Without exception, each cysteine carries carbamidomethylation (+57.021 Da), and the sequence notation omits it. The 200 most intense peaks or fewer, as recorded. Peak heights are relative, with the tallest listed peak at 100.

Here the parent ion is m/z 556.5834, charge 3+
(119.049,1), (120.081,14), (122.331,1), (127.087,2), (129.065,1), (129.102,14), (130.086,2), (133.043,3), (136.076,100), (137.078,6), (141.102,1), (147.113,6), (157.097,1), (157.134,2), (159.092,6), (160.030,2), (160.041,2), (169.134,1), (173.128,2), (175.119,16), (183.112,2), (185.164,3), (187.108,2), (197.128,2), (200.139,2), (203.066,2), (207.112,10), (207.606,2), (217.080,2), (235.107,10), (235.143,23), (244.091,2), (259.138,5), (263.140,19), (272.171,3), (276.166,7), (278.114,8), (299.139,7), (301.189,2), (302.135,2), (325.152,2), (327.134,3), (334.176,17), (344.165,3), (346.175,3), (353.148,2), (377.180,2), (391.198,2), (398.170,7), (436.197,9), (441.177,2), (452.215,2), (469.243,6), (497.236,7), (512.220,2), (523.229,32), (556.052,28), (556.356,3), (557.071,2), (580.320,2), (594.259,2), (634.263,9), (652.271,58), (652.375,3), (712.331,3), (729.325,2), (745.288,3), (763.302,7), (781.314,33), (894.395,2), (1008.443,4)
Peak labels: 175.119 = y1+, 276.166 = y2+, 436.197 = y3+, 523.229 = y4+, 652.271 = y5+, 781.314 = y6+, 894.395 = y7+, 1008.443 = y8+, 263.140 = b2+, 334.176 = b3+, 497.236 = b4+, 259.138 = y2-NH3+, 634.263 = y5-H2O+, 763.302 = y6-H2O+, 235.143 = a2+, 469.243 = a4+, 207.112 = int(YA-CO), 217.080 = int(ES), 235.107 = int(YA), 278.114 = int(YN), 299.139 = int(YY-CO), 327.134 = int(YY), 391.198 = int(YNL), 398.170 = int(YAY), 441.177 = int(YYN), 133.043 = Imm-C(cam), 136.076 = Imm-Y, 137.078 = Imm-Y isotope
Plausible peptides:
- VYAYYNLEESCTR (99%)
PTMs: only the fixed ones
Calculated mass: 1666.7297 Da
Cleavages seen: 11 of 12
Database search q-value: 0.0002
Protein match: Complement C3 (C3, P01024)
Position in protein: 1479-1491
Taxon: Homo sapiens
Residues the ladder does not order: V1-Y2

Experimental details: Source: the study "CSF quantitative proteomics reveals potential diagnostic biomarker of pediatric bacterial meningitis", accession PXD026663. Sample: Homo sapiens. Sample details: material: cerebrospinal fluid. The digesting enzyme was trypsin. Measurements were performed with Q Exactive as the instrument. Processing: isotope clusters collapsed and converted to charge 1; other peaks left as measured.